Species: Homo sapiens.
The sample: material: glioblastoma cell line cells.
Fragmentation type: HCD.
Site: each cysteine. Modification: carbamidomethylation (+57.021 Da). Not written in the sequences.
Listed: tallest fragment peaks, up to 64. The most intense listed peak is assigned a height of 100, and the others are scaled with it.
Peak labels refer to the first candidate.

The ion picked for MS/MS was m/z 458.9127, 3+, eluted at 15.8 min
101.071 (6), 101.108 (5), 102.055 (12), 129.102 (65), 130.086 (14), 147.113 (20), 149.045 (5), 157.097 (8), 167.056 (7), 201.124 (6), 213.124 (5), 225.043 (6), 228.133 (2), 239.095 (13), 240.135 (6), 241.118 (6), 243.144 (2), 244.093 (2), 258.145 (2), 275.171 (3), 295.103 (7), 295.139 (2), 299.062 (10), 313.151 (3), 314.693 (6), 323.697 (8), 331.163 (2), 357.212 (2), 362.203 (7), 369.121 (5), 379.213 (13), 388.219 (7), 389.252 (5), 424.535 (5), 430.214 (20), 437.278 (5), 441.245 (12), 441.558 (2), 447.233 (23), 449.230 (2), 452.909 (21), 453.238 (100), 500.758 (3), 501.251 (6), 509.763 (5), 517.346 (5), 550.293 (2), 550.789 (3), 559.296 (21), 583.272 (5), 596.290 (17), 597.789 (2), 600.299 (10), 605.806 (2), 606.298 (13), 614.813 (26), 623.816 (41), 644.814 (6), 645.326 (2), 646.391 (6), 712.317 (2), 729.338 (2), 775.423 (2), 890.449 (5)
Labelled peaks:
101.071: Imm-Q
101.108: a1
102.055: Imm-E
129.102: y1-H2O
130.086: y1-NH3
147.113: y1
228.133: internal VQ
240.135: b2-H2O
241.118: b2-NH3
243.144: internal KN
244.093: internal QD
258.145: b2
314.693: y5-H2O^2
323.697: y5^2
357.212: b3
379.213: y6-H2O^2
388.219: y6^2
389.252: y3
452.909: prec-H2O^3
453.238: prec-NH3^3
500.758: y8-H2O^2
501.251: y8-NH3^2
509.763: y8^2
517.346: y4
550.293: y9-H2O^2
550.789: y9-NH3^2
559.296: y9^2
583.272: b5-NH3
600.299: b5
605.806: b10-H2O^2
606.298: b10-NH3^2
614.813: b10^2
623.816: y10^2
646.391: y5
712.317: b6-NH3
729.338: b6
890.449: y7
Plausible peptides:
- KEVQDEEKNKK - 0.99
Modified residues: none
Elemental formula: C57H99N17O22
Calculated mass: 1373.7151 Da
Precursor error: +0.9 ppm
Matched intensity: 71%
Protein match: NAD(P)H dehydrogenase [quinone] 1 (NQO1, P15559)
Protein's organism: Homo sapiens
Stretches of unproven order: N9-K10